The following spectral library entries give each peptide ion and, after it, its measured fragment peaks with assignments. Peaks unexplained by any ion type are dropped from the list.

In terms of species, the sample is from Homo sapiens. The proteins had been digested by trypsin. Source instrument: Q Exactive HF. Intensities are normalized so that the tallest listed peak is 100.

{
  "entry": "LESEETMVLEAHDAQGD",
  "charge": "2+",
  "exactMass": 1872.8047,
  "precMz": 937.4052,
  "m_z": [215.138, 243.133, 328.114, 346.122, 642.248, 671.289, 713.280, 802.333, 842.326, 955.413, 1054.474, 1185.510, 1286.561, 1415.600],
  "i": [67, 72, 19, 27, 52, 21, 29, 18, 51, 100, 65, 33, 58, 27],
  "assignment": ["a2", "b2", "int ESE-H2O", "int ESE", "y6", "b6-H2O", "y7", "b7-H2O", "y8", "y9", "y10", "y11", "y12", "y13"]
}
Confidence: secure, 99%

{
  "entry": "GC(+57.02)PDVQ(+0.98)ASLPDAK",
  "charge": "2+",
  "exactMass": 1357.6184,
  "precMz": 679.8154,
  "m_z": [129.102, 147.112, 218.058, 218.150, 312.153, 430.229, 441.195, 571.286, 701.383, 830.426, 929.489, 1044.509, 1141.574],
  "i": [91, 51, 68, 43, 25, 97, 16, 51, 51, 88, 60, 21, 100],
  "assignment": ["y1-H2O", "y1", "b2", "y2", "int PDV", "y4", "int PDVQ(+0.98)", "y11++", "y7", "y8", "y9", "y10", "y11"]
}
Confidence: secure, 99%

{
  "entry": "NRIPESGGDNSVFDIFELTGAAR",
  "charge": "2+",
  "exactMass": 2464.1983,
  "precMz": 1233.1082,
  "m_z": [175.119, 254.123, 271.149, 367.204, 384.233, 458.227, 588.344, 610.329, 864.449, 926.431, 977.542, 1040.467, 1041.494, 1046.511, 1176.069, 1224.112, 1224.596, 1226.565, 1373.657, 1471.623, 1488.671, 1539.779, 1768.860, 1855.888, 1877.841, 2082.017],
  "i": [16, 8, 6, 3, 7, 3, 15, 14, 3, 55, 60, 6, 11, 6, 3, 26, 100, 6, 6, 5, 54, 50, 5, 15, 9, 14],
  "assignment": ["y1", "b2-NH3", "b2", "b3-NH3", "b3", "y5-NH3", "y6", "b5", "y8", "b9", "y9", "b10", "y20++", "b19++", "y22++", "parent-H2O++", "parent-NH3++", "b12", "b13", "b14-NH3", "b14", "y14", "y17", "y18", "b17", "y20"]
}
Confidence: secure, 99%